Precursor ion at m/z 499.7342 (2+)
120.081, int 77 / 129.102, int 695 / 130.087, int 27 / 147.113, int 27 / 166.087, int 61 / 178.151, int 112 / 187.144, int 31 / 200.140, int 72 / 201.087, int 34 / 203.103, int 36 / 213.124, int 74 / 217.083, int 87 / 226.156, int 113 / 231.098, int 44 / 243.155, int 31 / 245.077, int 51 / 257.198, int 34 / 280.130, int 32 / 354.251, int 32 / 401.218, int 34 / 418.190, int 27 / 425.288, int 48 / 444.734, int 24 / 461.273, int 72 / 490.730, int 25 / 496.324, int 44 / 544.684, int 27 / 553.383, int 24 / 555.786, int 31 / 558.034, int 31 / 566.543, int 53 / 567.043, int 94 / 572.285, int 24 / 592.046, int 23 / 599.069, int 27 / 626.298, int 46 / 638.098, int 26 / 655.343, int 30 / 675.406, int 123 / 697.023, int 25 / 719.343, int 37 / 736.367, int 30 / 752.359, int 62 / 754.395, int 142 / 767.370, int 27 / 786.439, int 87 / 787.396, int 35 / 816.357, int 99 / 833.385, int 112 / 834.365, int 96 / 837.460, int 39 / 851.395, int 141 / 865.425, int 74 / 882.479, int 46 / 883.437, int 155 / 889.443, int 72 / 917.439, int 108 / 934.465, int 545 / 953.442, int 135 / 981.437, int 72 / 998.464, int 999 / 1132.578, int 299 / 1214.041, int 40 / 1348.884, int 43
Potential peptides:
* DEKKM[+15.9949]ANF - confident, 99%
Modified residues: oxidation on M5; Elemental formula: C42H67N11O15S; Precursor mass error: -0.0 ppm; Intensity explained: 34%; From protein: Hypoxia-inducible factor 1-alpha inhibitor (HIF1AN, Q9NWT6); Position in protein: 104-111; Organism: Homo sapiens; Observed mass: 997.454 Da; Order not fixed by the main ion series: K4-A6
Peaks accounted for:
120.081, int 77 F immonium / 129.102, int 695 ? / 130.087, int 27 ? / 147.113, int 27 ? / 166.087, int 61 y1 / 178.151, int 112 ? / 187.144, int 31 ? / 200.140, int 72 ? / 201.087, int 34 ? / 203.103, int 36 ? / 213.124, int 74 ? / 217.083, int 87 a2 / 226.156, int 113 ? / 231.098, int 44 ? / 243.155, int 31 ? / 245.077, int 51 b2 / 257.198, int 34 ? / 280.130, int 32 y2 / 354.251, int 32 ? / 401.218, int 34 ? / 418.190, int 27 ? / 425.288, int 48 ? / 444.734, int 24 ? / 461.273, int 72 ? / 490.730, int 25 precursor-H2O^2 / 496.324, int 44 ? / 544.684, int 27 ? / 553.383, int 24 ? / 555.786, int 31 ? / 558.034, int 31 ? / 566.543, int 53 ? / 567.043, int 94 ? / 572.285, int 24 ? / 592.046, int 23 ? / 599.069, int 27 ? / 626.298, int 46 y5 / 638.098, int 26 ? / 655.343, int 30 b6-CH4SO / 675.406, int 123 ? / 697.023, int 25 ? / 719.343, int 37 b6 / 736.367, int 30 ? / 752.359, int 62 ? / 754.395, int 142 y6 / 767.370, int 27 ? / 786.439, int 87 ? / 787.396, int 35 ? / 816.357, int 99 b7-NH3 / 833.385, int 112 b7 / 834.365, int 96 ? / 837.460, int 39 ? / 851.395, int 141 ? / 865.425, int 74 y7-H2O / 882.479, int 46 ? / 883.437, int 155 y7 / 889.443, int 72 ? / 917.439, int 108 ? / 934.465, int 545 ? / 953.442, int 135 ? / 981.437, int 72 ? / 998.464, int 999 precursor / 1132.578, int 299 ? / 1214.041, int 40 ? / 1348.884, int 43 ?

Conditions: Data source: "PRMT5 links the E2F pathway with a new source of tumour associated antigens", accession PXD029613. Sample organism: Homo sapiens. Sample details: strain: HCT116; material: colon cancer cells. The peptides under study were measured in the absence of a protease digestion step. Mass spectrometer used: Orbitrap Fusion Lumos.